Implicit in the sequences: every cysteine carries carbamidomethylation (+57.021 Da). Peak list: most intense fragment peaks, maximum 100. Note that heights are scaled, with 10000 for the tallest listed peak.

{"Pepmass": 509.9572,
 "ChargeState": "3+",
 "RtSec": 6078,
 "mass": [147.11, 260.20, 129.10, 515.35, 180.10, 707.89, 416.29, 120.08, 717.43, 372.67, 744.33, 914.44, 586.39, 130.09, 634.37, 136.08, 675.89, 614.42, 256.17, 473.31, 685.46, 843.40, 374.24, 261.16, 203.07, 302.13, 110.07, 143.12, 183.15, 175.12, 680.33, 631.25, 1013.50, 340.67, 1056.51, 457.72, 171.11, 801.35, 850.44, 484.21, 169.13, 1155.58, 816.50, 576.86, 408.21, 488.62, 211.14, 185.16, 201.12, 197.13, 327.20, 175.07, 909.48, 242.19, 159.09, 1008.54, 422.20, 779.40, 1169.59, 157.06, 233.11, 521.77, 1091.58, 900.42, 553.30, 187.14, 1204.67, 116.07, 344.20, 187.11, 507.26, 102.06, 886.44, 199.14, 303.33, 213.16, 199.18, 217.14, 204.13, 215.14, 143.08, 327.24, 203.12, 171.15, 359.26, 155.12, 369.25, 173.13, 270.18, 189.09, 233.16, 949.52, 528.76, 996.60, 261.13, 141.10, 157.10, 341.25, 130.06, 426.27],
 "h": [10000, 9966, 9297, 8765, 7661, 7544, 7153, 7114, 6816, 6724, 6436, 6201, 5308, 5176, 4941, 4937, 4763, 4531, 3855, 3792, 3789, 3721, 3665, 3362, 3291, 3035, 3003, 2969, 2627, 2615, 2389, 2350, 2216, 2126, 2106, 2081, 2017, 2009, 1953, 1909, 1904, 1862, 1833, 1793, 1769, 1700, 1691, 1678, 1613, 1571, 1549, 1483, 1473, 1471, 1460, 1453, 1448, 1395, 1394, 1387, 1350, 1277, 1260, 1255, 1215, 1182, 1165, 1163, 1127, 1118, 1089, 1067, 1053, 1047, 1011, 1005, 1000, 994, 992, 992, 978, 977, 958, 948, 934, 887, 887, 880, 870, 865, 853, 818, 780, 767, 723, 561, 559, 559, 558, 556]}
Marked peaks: 147.11 is y_1 +K, 260.20 is y_2 +I, 359.26 is y_3 +V, 416.29 is y_4 +G, 515.35 is y_5 +V, 614.42 is y_6 +V, 685.46 is y_7 +A, 996.60 is y_10 +PDV, 576.86 is y_11^2 +R, 634.37 is y_12^2 +D, 707.89 is y_13^2 +M(ox), 261.13 is b_2 +LM(ox), 744.33 is b_6, 372.67 is b_6^2, 843.40 is b_7 +V, 422.20 is b_7^2, 914.44 is b_8 +A, 457.72 is b_8^2, 1013.50 is b_9 +V, 507.26 is b_9^2, 1169.59 is b_11 +VG, 129.10 is y_1-H2O, 130.09 is y_1-NH3, 242.19 is y_2-H2O, 341.25 is y_3-H2O, 675.89 is y_13-CH4SO^2, 197.13 is b_2-CH4SO, 680.33 is b_6-CH4SO, 779.40 is b_7-CH4SO, 850.44 is b_8-CH4SO, 1204.67 is b_12-CH4SO, 886.44 is a_8, 488.62 is parent-CH4SO^3, 256.17 is internal-VVG, 270.18 is internal-VAV, 327.20 is internal-AVVG, 369.25 is internal-VAVV, 484.21 is internal-DRPD
Putative peptide: LM(ox)DRPDVAVVGVIK (prob. 99%)
Mods: oxidation on M2
Explained intensity: 53%
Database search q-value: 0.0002
Observed mass: 1526.850 Da
Order taken from the database: P5-D6

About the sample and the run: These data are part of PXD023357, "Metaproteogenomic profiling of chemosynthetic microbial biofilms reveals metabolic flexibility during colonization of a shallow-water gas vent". Recorded for this sample: organism: microbial mat metagenome (Epsilon- and Gammaproteobacteria); material: filamentous microbial biofilm; setting: shallow-water marine gas vent, about 3 m depth; extract: total protein, Laemmli buffer and urea, in-gel trypsin digest; method: label-free nanoLC-MS/MS, C18, Q Exactive HF, data-dependent acquisition. Enzymatic digestion was performed using trypsin.